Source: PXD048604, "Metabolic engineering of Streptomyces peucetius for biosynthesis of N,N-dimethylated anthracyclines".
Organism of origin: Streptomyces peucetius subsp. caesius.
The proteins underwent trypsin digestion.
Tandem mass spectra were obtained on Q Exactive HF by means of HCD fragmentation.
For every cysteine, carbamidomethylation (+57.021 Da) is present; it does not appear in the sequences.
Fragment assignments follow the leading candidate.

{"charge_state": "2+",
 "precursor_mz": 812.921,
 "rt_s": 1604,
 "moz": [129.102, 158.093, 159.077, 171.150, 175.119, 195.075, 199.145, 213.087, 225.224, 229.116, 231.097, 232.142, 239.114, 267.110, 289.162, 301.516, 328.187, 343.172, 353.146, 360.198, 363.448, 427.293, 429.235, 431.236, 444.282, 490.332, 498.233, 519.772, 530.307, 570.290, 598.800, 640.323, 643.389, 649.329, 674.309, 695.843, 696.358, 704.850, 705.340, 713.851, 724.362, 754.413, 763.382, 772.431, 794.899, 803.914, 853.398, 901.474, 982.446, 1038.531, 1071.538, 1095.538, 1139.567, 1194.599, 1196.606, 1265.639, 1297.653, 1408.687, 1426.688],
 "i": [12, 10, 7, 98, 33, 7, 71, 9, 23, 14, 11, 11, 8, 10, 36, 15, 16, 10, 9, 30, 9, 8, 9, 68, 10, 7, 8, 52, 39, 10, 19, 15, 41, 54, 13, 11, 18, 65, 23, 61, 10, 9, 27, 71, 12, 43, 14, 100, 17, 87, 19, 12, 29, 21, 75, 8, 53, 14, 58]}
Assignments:
y1-NH3: 158.093
int(TG): 159.077
a2: 171.150
y1: 175.119
b2: 199.145
int(ET-H2O): 213.087
int(VE): 229.116
int(ET): 231.097
y2: 232.142
int(TH): 239.114
int(HE): 267.110
y3: 289.162
b3: 328.187
y4-NH3: 343.172
y4: 360.198
b4: 429.235
y5: 431.236
y10 2+: 519.772
y6: 530.307
y11 2+: 570.290
y12 2+: 598.800
y13-H2O 2+: 640.323
y7: 643.389
y13 2+: 649.329
y14-H2O 2+: 704.850
y14-NH3 2+: 705.340
y14 2+: 713.851
b7: 724.362
y8-H2O: 754.413
y15 2+: 763.382
y8: 772.431
prec-H2O 2+: 803.914
b8: 853.398
y9: 901.474
b9: 982.446
y10: 1038.531
b10: 1095.538
y11: 1139.567
b11: 1194.599
y12: 1196.606
b12: 1265.639
y13: 1297.653
y14-H2O: 1408.687
y14: 1426.688
Proposed peptide: VVETGTHEELVAAGGR
Match confidence: secure
Modifications: none | Molecular formula: C68H113N21O25 | Monoisotopic mass: 1623.8216 Da | Explained intensity: 89% | Backbone bonds with an ion: 15 of 15 | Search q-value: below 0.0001